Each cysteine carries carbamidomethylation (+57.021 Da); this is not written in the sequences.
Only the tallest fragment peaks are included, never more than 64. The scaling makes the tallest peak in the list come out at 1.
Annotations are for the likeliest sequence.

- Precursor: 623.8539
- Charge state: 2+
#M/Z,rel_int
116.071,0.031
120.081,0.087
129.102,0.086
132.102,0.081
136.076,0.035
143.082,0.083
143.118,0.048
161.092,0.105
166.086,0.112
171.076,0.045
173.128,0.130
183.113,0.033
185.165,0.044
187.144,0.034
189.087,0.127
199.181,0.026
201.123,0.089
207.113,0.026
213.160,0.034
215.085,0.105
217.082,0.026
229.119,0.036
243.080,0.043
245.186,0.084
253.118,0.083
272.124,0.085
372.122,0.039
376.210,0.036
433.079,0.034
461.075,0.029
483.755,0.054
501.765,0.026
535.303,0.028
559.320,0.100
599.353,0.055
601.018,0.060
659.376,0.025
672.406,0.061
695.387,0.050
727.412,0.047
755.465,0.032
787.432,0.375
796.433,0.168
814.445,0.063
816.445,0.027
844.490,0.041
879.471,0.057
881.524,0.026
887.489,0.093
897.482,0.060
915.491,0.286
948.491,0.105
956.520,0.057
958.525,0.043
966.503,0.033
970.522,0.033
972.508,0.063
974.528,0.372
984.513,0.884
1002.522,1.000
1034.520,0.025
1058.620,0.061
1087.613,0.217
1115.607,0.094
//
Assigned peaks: y_1 (132.102); y_2 (245.186); y_7 (844.490); y_9 (1058.620); b_2 (189.087); b_5 (559.320); b_6 (672.406); b_7 (787.432); b_8 (915.491); b_9 (1002.522); b_9^2 (501.765); b_10 (1115.607); b_2-H2O (171.076); b_3-H2O (272.124); b_8-H2O (897.482); b_9-H2O (984.513); a_2 (161.092); a_8 (887.489); a_9 (974.528); a_10 (1087.613); SI-CO internal (173.128); SI-H2O internal (183.113); SI internal (201.123); ID internal (229.119)
Putative peptide: STTIRIDQSIL (prob. 0.99)
PTMs: none
Chemical formula: C53H95N15O19
Calculated mass: 1245.6929 Da
Intensity explained: 68%
Backbone bonds with an ion: 8 of 10
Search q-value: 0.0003
Protein: Calcium-transporting ATPase (sca-1, G5EEK8)
Protein positions: 172-182
Protein's organism: Caenorhabditis elegans
Stretches of unproven order: S1-T2, T3-I4

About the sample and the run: The analysed material came from Caenorhabditis elegans. The proteins were cleaved with chymotrypsin.